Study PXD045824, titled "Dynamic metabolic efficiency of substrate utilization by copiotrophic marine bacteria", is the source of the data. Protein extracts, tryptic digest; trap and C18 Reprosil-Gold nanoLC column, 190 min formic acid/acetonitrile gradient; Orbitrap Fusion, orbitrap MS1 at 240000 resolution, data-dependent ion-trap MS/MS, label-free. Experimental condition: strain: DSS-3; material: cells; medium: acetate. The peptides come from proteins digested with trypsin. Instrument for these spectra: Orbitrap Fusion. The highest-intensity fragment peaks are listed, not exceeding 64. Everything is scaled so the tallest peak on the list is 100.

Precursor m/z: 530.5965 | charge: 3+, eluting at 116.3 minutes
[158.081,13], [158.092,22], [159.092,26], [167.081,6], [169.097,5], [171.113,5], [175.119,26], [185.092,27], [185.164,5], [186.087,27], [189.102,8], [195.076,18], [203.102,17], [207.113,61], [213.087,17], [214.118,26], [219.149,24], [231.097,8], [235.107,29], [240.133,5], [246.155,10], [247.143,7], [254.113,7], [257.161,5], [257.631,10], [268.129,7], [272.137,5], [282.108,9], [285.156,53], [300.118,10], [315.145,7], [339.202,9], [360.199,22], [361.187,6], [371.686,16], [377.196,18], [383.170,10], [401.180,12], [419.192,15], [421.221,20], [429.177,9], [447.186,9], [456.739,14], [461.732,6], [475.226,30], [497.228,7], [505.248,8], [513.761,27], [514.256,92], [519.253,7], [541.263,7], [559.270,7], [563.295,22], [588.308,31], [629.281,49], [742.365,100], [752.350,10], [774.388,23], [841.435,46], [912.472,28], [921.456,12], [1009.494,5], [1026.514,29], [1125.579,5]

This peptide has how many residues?
Number of residues: 14.

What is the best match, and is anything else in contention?
ETSFVNAVLDHMAR (almost certain, 99%)

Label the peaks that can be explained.
175.119 y1 +R
246.155 y2 +A
377.196 y3 +M
189.102 y3++
514.256 y4 +H
257.631 y4++
629.281 y5 +D
315.145 y5++
742.365 y6 +L
371.686 y6++
841.435 y7 +V
421.221 y7++
912.472 y8 +A
456.739 y8++
1026.514 y9 +N
513.761 y9++
1125.579 y10 +V
563.295 y10++
231.097 b2 +ET
158.092 y1-NH3
497.228 y4-NH3
1009.494 y9-NH3
505.248 y9-NH3++
213.087 b2-H2O
300.118 b3-H2O
447.186 b4-H2O
203.102 a2
171.113 internal-AV
186.087 internal-NA
207.113 internal-SF-CO
214.118 internal-VN
219.149 internal-FV-CO
235.107 internal-SF
247.143 internal-FV
285.156 internal-VNA
361.187 internal-FVN

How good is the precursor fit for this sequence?
The theoretical m/z is 530.5962, which gives an error of +0.6 ppm.